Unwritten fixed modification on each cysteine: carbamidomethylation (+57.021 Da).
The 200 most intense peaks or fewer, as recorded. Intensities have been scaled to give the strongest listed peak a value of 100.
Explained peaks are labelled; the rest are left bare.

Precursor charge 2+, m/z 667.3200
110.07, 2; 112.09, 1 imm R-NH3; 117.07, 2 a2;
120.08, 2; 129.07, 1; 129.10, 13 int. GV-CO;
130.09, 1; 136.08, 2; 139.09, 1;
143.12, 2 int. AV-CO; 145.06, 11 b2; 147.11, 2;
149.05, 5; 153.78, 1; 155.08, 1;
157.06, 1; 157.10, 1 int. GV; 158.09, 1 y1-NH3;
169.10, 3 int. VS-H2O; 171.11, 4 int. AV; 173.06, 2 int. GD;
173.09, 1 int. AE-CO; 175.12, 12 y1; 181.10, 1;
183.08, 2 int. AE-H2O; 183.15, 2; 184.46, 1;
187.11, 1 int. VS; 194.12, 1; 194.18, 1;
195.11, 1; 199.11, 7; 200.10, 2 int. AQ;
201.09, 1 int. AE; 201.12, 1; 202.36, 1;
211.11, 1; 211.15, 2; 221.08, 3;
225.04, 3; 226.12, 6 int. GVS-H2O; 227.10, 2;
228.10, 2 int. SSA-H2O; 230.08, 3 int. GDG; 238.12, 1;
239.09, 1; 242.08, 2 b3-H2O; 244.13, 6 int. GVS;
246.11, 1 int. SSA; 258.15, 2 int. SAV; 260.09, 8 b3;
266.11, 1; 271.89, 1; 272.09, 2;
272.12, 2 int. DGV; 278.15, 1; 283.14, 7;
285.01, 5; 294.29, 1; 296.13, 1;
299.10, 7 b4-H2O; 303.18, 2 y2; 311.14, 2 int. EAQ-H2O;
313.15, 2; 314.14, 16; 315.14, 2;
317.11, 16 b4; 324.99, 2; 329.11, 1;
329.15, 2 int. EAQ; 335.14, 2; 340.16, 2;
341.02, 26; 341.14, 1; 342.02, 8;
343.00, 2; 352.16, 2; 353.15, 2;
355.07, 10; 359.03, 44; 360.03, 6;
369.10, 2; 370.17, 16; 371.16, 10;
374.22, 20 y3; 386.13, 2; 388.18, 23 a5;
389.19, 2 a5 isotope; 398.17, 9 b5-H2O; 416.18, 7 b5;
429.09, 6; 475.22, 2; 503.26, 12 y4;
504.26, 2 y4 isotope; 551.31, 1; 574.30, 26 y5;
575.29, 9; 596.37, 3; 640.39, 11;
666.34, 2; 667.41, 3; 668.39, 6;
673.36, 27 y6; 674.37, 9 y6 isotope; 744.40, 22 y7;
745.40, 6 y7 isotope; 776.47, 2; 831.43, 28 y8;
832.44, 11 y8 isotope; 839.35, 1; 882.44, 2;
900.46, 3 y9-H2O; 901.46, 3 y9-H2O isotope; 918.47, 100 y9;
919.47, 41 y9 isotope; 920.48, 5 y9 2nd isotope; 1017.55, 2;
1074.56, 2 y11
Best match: SGDGVSSAVAEAQR
Assignment confidence: 99%
Calculated mass: 1332.6270 Da
Bond coverage: 12 of 13
From protein: Eukaryotic peptide chain release factor GTP-binding subunit ERF3B (GSPT2, Q8IYD1)
Residues: 28-41

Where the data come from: Species: Homo sapiens. The fragmentation method was HCD.